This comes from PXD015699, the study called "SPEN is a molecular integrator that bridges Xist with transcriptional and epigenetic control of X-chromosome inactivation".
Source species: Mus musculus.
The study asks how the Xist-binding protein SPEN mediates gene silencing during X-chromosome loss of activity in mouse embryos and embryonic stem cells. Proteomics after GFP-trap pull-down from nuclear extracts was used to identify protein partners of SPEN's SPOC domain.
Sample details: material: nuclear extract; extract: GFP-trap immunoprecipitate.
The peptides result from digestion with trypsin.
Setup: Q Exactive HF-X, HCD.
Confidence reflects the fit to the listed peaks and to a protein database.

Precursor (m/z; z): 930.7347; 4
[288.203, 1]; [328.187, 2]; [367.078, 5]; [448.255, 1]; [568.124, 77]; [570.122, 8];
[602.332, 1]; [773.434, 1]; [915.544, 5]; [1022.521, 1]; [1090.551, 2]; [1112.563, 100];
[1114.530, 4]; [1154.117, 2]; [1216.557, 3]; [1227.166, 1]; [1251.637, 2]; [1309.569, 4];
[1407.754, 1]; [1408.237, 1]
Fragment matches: 328.187 -> b_3, 1227.166 -> y_23(2+), 1407.754 -> y_26(2+)
Likeliest peptide: VIDLSQYSPTYFGPEHAQVLSGHLLHSSLPGLTR
Estimated confidence: 0.60
Competing matches: other (0.40)
Precursor neutral mass: 3718.910 Da